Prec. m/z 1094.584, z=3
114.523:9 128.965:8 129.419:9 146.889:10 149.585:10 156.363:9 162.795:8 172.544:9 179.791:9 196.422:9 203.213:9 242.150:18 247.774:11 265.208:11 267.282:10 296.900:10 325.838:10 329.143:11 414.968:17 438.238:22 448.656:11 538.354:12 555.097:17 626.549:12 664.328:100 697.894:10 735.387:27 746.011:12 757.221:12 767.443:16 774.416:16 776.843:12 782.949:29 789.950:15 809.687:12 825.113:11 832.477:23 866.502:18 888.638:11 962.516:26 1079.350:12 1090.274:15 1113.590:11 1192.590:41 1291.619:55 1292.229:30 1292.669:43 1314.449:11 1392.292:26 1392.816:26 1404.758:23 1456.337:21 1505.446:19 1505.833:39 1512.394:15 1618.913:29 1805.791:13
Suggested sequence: GIAEQTVVTLRNPNAVLTLVDDNLAPEYQK, 0.60 / anything else, 0.40
Assignments: b(3) at 242.150 | internal-AEQ at 329.143 | y(3) at 438.238 | y(5) at 664.328 | b(15)-NH3^2+ at 774.416 | y(11) at 1291.619

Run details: Sample from Homo sapiens. For digestion, trypsin was used. Ions fragmented via HCD.